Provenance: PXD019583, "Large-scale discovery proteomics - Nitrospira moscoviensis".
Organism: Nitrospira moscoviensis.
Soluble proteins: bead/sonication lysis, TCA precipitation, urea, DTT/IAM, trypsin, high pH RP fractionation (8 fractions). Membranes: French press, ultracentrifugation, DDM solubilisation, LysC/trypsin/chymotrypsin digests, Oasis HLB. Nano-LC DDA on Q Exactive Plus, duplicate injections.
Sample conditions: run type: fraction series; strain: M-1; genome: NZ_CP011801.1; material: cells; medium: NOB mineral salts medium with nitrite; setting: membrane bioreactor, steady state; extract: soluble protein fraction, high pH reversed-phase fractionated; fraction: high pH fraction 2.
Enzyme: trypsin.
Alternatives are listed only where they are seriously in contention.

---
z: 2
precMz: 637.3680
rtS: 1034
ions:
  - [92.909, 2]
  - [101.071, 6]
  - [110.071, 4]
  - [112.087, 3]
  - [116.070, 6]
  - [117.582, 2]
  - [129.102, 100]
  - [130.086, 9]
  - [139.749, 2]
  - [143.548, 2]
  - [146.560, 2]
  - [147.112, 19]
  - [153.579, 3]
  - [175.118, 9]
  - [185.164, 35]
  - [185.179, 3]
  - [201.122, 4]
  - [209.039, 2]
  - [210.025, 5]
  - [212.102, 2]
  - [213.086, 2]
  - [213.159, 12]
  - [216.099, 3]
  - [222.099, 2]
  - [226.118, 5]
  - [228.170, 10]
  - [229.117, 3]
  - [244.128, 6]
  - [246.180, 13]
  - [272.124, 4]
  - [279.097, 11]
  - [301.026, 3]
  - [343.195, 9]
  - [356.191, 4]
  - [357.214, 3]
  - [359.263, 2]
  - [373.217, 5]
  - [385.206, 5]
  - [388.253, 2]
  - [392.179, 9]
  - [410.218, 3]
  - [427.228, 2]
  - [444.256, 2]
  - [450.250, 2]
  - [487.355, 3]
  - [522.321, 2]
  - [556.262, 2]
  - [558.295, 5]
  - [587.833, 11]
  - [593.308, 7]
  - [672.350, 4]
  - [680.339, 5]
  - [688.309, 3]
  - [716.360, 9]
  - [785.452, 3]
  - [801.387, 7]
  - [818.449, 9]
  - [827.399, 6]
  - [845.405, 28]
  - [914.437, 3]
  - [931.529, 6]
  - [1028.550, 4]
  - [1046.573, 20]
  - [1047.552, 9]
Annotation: 147.112 -> y1, 246.180 -> y2, 359.263 -> y3, 487.355 -> y4, 818.449 -> y7, 931.529 -> y8, 1046.573 -> y9, 587.833 -> y10++, 228.170 -> b2, 343.195 -> b3, 672.350 -> b6, 1028.550 -> b9, 129.102 -> y1-H2O, 130.086 -> y1-NH3, 357.214 -> y6-H2O++
Putative IDs:
  VKDLSEDKIVK - 0.99
Calculated monoisotopic mass: 1272.7289 Da
Precursor error: -5.9 ppm
Explained intensity: 45%
Cleavages seen: 9 of 10
Species: Nitrospira moscoviensis
Residues the ladder does not order: S5-E6